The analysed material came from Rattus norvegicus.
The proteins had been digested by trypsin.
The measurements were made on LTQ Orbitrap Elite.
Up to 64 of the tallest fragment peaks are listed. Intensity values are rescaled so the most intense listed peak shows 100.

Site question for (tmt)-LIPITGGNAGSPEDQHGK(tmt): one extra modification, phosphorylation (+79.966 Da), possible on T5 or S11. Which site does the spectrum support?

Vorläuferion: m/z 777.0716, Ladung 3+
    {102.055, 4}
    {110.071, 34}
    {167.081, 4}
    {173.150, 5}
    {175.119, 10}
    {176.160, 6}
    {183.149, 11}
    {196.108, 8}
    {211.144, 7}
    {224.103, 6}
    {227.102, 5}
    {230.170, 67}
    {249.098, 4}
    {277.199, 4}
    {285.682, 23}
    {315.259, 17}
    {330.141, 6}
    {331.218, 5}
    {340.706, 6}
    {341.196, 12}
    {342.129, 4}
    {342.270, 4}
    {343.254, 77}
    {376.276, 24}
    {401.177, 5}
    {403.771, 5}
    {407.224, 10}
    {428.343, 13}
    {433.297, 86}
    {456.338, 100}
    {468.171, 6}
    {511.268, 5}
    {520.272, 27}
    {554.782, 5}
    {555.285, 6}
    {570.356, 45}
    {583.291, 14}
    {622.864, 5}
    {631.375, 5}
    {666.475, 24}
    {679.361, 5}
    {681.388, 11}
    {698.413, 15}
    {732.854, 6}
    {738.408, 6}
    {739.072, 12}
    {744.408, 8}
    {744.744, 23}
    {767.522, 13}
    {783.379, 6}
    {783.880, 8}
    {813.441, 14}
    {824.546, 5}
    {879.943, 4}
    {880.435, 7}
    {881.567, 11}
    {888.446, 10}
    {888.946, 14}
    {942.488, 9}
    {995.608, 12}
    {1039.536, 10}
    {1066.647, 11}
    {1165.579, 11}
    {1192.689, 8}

The modification sits at S11, so the peptide is (tmt)-LIPITGGNAGS(ph)PEDQHGK(tmt). The ion evidence from b5 at 767.522, b7 at 881.567 and b8 at 995.608 matches a modified S11 and not a modification on T5.

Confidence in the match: 99%
Fragment annotation: y1 (376.276), y2 (433.297), y3 (570.356), y3++ (285.682), y4 (698.413), y5 (813.441), y5++ (407.224), y6 (942.488), y7 (1039.536), y7++ (520.272), b1 (343.254), b2 (456.338), b4 (666.475), b5 (767.522), b6 (824.546), b7 (881.567), b8 (995.608), b9 (1066.647), y4-NH3 (681.388), y4-NH3++ (341.196), y7-H2O++ (511.268), y8-H3PO4++ (554.782), y9-H3PO4 (1165.579), y9-H3PO4++ (583.291), y13-H3PO4++ (732.854), y14-H3PO4++ (783.379), y16-H3PO4++ (888.446), b11-H3PO4 (1192.689), a1 (315.259), a2 (428.343), precursor-H3PO4+++ (744.408), internal IP-CO (183.149), internal IP (211.144), internal PE (227.102), internal TGGN (330.141), internal PED (342.129), immonium E (102.055), immonium H (110.071), whole tag (230.170), y8-H3PO4++ 13C (555.285), y14-H3PO4++ 13C (783.880), y16-H3PO4++ 13C (888.946)